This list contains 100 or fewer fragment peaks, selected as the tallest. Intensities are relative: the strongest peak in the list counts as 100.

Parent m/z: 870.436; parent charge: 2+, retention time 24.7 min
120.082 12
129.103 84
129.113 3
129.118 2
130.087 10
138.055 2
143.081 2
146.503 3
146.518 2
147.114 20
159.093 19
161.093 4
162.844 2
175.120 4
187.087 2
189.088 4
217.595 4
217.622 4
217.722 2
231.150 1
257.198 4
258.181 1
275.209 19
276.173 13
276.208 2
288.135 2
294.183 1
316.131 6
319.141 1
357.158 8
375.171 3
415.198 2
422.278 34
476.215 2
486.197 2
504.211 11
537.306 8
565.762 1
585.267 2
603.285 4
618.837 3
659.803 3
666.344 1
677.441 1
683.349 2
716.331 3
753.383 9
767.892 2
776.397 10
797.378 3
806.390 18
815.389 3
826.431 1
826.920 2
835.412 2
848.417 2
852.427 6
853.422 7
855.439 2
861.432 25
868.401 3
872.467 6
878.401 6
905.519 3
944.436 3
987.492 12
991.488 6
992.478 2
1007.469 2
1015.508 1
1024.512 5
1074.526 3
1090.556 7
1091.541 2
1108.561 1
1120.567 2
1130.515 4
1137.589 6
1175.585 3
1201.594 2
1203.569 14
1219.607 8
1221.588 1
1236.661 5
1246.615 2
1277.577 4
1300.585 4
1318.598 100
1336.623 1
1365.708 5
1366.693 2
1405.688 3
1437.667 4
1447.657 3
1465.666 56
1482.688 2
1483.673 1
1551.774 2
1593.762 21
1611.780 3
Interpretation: STWEVIRDSEDFKK
Posterior probability: 0.99
Alternative assignments: none
Formula: C77H118N20O26; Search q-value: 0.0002; Precursor neutral mass: 1738.857 Da
Identified fragments: 120.082 (immonium F), 129.103 (y_1-H2O), 129.113 (immonium R), 130.087 (y_1-NH3), 147.114 (y_1), 159.093 (immonium W), 161.093 (a_2), 189.088 (b_2), 257.198 (y_2-H2O), 258.181 (y_2-NH3), 275.209 (y_2), 276.173 (int FK), 288.135 (int TW), 316.131 (int WE), 357.158 (b_3-H2O), 375.171 (b_3), 415.198 (int WEV), 422.278 (y_3), 476.215 (a_4), 486.197 (b_4-H2O), 504.211 (b_4), 537.306 (y_4), 585.267 (b_5-H2O), 603.285 (b_5), 618.837 (y_10^2), 659.803 (b_11^2), 666.344 (y_5), 753.383 (y_6), 767.892 (y_12-NH3^2), 776.397 (y_12^2), 797.378 (b_13^2), 826.920 (y_13^2), 855.439 (b_7-NH3), 861.432 (precursor-H2O^2), 868.401 (y_7), 872.467 (b_7), 987.492 (b_8), 1024.512 (y_8), 1074.526 (b_9), 1120.567 (y_9-NH3), 1137.589 (y_9), 1203.569 (b_10), 1236.661 (y_10), 1300.585 (b_11-H2O), 1318.598 (b_11), 1365.708 (y_11), 1437.667 (a_12), 1447.657 (b_12-H2O), 1465.666 (b_12), 1551.774 (y_12), 1593.762 (b_13)

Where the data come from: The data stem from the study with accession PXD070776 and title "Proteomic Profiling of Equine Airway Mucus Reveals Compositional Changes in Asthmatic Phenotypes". Sample origin: Equus caballus. The sample: material: airway mucus from bronchoalveolar lavage fluid; extract: Alcian Blue precipitated mucus pellet, FASP tryptic digest. Digestion: trypsin. Instrument: Q Exactive HF, HCD.